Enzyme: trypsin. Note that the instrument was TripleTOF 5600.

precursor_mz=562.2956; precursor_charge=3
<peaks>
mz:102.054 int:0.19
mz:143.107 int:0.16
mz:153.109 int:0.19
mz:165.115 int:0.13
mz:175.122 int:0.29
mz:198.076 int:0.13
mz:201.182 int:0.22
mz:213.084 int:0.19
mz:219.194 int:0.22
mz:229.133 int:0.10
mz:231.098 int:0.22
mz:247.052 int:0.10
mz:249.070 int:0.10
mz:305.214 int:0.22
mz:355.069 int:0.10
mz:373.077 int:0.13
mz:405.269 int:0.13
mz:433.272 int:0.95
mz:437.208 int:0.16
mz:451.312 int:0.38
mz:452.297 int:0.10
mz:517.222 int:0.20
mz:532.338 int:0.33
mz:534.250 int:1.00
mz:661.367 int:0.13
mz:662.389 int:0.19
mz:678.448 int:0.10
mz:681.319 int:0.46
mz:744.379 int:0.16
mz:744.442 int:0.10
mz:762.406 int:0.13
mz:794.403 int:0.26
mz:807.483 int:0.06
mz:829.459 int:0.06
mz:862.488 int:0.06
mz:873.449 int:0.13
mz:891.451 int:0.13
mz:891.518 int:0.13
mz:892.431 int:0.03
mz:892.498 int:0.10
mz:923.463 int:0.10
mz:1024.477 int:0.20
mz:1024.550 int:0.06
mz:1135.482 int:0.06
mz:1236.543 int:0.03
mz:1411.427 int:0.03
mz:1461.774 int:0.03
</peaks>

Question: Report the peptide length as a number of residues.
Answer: It contains 11 residues.

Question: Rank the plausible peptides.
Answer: (itraq8)-QVETELFPC(mmts)LR
Match probability: 99%

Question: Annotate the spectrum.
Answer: {"y1": 175.12, "y3": 437.21, "y4": 534.25, "y5": 681.32, "y6": 794.40, "y7": 923.46, "y8": 1024.48, "b1": 433.27, "b2": 532.34, "y4-NH3": 517.22, "b5-H2O": 873.45, "a1": 405.27, "internal ET": 231.10, "imm. E": 102.05, "cleaved tag": 305.21}

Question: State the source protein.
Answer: Aflatoxin B1 aldehyde reductase member 2 (AKR7A2, O43488), residues 206 to 216; number of other genes with the same peptide: 2.

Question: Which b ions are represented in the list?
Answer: b1 and b2.

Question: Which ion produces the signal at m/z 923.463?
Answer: m/z 923.463: y7, the last 7 residues (ELFPCLR), charge 1+.

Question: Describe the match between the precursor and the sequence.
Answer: The computed m/z is 562.2950; the error is therefore +1.1 ppm.